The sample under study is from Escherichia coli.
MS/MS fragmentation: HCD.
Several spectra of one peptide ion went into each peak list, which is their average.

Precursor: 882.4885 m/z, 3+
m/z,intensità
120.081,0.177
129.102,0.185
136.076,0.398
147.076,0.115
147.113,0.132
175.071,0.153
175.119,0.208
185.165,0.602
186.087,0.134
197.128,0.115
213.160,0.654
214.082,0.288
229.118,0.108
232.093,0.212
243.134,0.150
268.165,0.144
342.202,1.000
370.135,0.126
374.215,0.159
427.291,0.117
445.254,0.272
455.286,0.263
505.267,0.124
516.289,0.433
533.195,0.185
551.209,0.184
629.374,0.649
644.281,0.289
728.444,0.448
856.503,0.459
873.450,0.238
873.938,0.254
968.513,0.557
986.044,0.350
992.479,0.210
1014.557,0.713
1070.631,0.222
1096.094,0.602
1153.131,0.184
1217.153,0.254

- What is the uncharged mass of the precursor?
  2644.444 Da; that is (m/z − 1.00728) times 3.

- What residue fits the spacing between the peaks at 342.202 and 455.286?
  Spacing 113.084 -> leucine or isoleucine (L/I), residue mass 113.084.

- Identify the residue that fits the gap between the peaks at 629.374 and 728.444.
  Gap: 99.070 | Match: valine (V) | Residue mass: 99.068

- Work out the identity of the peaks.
  immonium Y: 136.08
int SS-CO: 147.08
int SS: 175.07
y1: 175.12
a2: 185.17
b2: 213.16
int SSG-H2O: 214.08
int VE: 229.12
int SSG: 232.09
int EI: 243.13
b3: 342.20
y3: 374.22
a4: 427.29
y4: 445.25
b4: 455.29
int VEIY: 505.27
y5: 516.29
y6: 629.37
y7: 728.44
y8: 856.50
y19(2+): 986.04
y20(2+): 1014.56
y10: 1070.63
y21(2+): 1096.09
y23(2+): 1217.15

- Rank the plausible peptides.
  IVEIYGPESSGKTTLTLQVIAAAQR
Chance of being right: 99%

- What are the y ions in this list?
  y1, y3, y4, y5, y6, y7, y8, y10, y19, y20, y21 and y23.